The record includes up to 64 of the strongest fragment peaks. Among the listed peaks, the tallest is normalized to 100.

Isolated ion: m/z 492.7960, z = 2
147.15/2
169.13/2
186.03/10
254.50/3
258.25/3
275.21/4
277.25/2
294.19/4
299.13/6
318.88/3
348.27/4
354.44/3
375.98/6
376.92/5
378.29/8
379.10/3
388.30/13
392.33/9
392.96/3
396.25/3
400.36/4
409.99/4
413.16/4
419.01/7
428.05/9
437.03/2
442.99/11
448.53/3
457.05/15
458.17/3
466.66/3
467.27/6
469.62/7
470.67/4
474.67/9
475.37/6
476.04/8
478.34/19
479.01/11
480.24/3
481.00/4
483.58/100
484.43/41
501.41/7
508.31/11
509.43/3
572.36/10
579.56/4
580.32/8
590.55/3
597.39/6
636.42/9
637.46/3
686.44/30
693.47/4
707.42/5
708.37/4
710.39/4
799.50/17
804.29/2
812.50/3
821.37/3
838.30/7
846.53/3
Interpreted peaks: 147.15 y1 +K | 275.21 y2 +Q | 388.30 y3 +L | 501.41 y4 +I | 572.36 y5 +A | 686.44 y6 +N | 799.50 y7 +I | 186.03 b2 +AN | 299.13 b3 +I | 413.16 b4 +N | 597.39 b6 +AI | 710.39 b7 +L | 258.25 y2-NH3 | 169.13 b2-NH3 | 396.25 b4-NH3 | 467.27 b5-NH3 | 580.32 b6-NH3 | 693.47 b7-NH3 | 483.58 prec-H2O++
Ranked matches: {"ANINAILQK": 0.99}
Mods: none
Bonds covered: 7 of 8
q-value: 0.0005
Precursor neutral mass: 983.577 Da

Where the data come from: Biological source: Magallana gigas. Recorded for this sample: material: gill mitochondria. Protease for the digest: trypsin. For these spectra the fragmentation method was CID. MS2 resolution: low (0.5 m/z tolerance).